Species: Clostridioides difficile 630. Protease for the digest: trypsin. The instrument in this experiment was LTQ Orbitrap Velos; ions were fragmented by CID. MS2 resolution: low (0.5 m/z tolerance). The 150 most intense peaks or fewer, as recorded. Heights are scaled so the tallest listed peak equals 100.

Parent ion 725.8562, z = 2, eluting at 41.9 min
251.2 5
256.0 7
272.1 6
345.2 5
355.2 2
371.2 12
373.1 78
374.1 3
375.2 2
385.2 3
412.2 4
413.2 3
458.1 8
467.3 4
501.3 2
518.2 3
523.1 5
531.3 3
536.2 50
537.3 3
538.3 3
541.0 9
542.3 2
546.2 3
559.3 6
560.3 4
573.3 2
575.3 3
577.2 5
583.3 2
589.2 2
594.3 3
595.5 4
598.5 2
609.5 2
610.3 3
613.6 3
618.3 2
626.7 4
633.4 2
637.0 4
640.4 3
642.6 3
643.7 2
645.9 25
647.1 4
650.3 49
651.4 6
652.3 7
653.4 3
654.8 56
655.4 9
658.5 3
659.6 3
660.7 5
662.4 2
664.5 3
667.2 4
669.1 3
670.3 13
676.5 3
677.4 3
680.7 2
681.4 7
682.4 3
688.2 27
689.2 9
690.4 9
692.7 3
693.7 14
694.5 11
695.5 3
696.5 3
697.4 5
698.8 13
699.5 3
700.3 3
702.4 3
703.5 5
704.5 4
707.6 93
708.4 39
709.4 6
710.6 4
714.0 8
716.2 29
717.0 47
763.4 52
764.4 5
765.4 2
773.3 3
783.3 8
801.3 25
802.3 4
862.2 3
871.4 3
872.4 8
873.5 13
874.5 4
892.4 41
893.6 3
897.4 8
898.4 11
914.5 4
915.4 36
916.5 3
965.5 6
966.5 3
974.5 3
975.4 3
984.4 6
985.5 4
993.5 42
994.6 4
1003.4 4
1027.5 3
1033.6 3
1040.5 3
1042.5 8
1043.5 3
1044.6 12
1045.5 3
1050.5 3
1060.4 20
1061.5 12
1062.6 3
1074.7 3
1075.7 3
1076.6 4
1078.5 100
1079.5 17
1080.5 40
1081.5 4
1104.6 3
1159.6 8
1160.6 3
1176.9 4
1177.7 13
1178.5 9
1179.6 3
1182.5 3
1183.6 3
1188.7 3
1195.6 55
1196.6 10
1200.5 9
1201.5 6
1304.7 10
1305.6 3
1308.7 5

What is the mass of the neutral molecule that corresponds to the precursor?
Using (m/z − 1.00728) × 2, the mass is 1449.698 Da.

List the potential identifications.
AAIDSTEINYPEK
Assignment confidence: 0.99

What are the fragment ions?
| m/z | ion |
|---|---|
| 373.1 | y3 |
| 536.2 | y4 |
| 650.3 | y5 |
| 763.4 | y6 |
| 892.4 | y7 |
| 993.5 | y8 |
| 1080.5 | y9 |
| 1195.6 | y10 |
| 1308.7 | y11 |
| 654.8 | y11++ |
| 690.4 | y12++ |
| 371.2 | b4 |
| 559.3 | b6 |
| 688.2 | b7 |
| 801.3 | b8 |
| 915.4 | b9 |
| 1078.5 | b10 |
| 1304.7 | b12 |
| 355.2 | y3-H2O |
| 518.2 | y4-H2O |
| 645.9 | y11-H2O++ |
| 670.3 | b7-H2O |
| 783.3 | b8-H2O |
| 897.4 | b9-H2O |
| 898.4 | b9-NH3 |
| 1060.4 | b10-H2O |
| 717.0 | parent-H2O++ |
| 374.1 | y3 M+1 |
| 537.3 | y4 M+1 |
| 651.4 | y5 M+1 |
| 689.2 | b7 M+1 |
| 764.4 | y6 M+1 |
| 802.3 | b8 M+1 |
| 893.6 | y7 M+1 |
| 916.5 | b9 M+1 |
| 994.6 | y8 M+1 |
| 1079.5 | b10 M+1 |
| 1081.5 | y9 M+1 |
| 1196.6 | y10 M+1 |
| 1305.6 | b12 M+1 |

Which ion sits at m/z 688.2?
m/z 688.2 is assigned as b7, that is, the first 7 residues (AAIDSTE), charge 1+.

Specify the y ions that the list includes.
y3, y4, y5, y6, y7, y8, y9, y10, y11 and y12.

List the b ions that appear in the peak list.
b4, b6, b7, b8, b9, b10 and b12.

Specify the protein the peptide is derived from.
Transcription antiterminator (CD630_05160, Q188W2), residues 704 to 716.